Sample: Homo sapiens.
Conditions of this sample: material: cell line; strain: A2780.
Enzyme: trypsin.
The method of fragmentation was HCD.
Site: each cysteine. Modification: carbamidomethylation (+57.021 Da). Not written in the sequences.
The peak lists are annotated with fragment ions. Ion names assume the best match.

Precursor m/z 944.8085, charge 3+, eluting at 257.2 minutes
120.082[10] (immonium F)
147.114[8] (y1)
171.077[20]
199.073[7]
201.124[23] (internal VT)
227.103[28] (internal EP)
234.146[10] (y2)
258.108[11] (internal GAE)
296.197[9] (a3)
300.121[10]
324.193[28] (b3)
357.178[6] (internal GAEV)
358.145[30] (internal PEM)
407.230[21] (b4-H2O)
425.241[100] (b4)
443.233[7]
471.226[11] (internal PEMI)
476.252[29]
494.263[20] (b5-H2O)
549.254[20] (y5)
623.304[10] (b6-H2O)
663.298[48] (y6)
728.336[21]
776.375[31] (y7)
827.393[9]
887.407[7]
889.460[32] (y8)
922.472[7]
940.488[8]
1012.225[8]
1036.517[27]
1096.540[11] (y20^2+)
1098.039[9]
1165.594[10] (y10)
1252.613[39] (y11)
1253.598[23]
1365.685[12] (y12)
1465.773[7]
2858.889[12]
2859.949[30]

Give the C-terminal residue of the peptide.
Residue: lysine (K).

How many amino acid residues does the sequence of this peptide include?
26 residues long.

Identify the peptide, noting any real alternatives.
(pyro)-QLVTSEPEMIGAEVISEFLINGEESK
Estimated confidence: 0.99

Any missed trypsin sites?
None.

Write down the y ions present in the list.
y1, y2, y5, y6, y7, y8, y10, y11, y12 and y20.